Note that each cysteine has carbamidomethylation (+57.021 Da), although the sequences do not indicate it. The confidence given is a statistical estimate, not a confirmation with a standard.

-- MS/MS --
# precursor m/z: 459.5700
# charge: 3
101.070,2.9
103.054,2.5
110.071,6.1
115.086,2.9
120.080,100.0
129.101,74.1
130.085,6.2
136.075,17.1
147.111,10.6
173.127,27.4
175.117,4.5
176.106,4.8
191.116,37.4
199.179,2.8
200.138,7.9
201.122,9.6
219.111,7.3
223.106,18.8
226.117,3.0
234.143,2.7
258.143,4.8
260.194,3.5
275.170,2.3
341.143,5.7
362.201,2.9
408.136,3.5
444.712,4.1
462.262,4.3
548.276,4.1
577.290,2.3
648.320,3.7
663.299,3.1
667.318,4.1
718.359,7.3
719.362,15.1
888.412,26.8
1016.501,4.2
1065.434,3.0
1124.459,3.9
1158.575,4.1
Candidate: AFAAKPQDWSQK
Certainty: 0.99
PTMs: none | Mass error: -0.2 ppm | Matched intensity: 68% | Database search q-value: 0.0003 | Residues whose order the peaks leave open: A1-F2, P6-Q7
Ions assigned:
147.111 → y1
275.170 → y2
362.201 → y3
548.276 → y4
663.299 → y5
888.412 → y7
444.712 → y7^2+
1016.501 → y8
1158.575 → y10
219.111 → b2
129.101 → y1-H2O
130.085 → y1-NH3
258.143 → y2-NH3
191.116 → a2
200.138 → int(AK)
226.117 → int(PQ)
341.143 → int(PQD)
101.070 → Imm-Q
120.080 → Imm-F

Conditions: Peptides were generated by digestion with trypsin. Instrument: Q Exactive. The peak lists were processed by MaxQuant, which moves fragments of known charge to their 1+ m/z.